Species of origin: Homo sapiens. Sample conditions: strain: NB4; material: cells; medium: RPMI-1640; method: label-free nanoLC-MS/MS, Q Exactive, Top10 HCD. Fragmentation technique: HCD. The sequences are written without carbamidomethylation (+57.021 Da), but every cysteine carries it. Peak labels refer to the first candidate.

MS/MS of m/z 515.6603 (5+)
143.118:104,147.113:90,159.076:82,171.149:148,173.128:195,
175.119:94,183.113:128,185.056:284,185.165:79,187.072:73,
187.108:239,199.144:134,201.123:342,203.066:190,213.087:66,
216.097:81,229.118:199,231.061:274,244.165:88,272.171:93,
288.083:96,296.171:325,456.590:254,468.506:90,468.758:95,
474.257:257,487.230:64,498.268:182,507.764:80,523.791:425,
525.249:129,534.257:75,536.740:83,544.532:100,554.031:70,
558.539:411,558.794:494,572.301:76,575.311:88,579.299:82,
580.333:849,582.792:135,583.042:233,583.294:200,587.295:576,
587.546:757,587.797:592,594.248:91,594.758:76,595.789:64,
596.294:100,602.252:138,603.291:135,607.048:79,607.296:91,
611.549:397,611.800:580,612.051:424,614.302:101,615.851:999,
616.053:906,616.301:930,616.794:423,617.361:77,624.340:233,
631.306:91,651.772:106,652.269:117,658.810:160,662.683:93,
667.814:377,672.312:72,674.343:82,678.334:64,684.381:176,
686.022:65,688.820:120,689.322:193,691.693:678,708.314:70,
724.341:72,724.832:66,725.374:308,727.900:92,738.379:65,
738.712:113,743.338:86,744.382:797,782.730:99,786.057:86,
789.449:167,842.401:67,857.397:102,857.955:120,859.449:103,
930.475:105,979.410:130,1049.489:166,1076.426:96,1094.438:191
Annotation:
* 175.12 = y1
* 201.12 = a2
* 229.12 = b2
* 272.17 = y2
* 288.08 = internal DDG
* 296.17 = y4 2+
* 456.59 = y12 3+
* 474.26 = y8 2+
* 523.79 = y9 2+
* 572.30 = y15 3+
* 580.33 = y10 2+
* 615.85 = y11 2+
* 624.34 = y16 3+
* 662.68 = y17 3+
* 684.38 = y12 2+
* 691.69 = y18 3+
* 708.31 = b13 2+
* 725.37 = y19 3+
* 727.90 = y13 2+
* 744.38 = y20 3+
* 782.73 = y21 3+
* 857.96 = y15 2+
* 859.45 = y7-NH3
* 930.48 = y8-NH3
Best hit: IDDGTSDRPYSHALVAGIDRYPR
Conf.: 99%
Mods: none | Elemental formula: C111H172N34O37 | Precursor mass error: +1.1 ppm | Matched intensity: 33% | Backbone bonds with an ion: 16 of 22 | Protein: Large ribosomal subunit protein eL27 (RPL27, P61353) | Protein positions: 29-51 | Species: Homo sapiens | Observed mass: 2573.265 Da | Order not fixed by the main ion series: I1-D2, P9-Y10, A16-D19, R20-Y21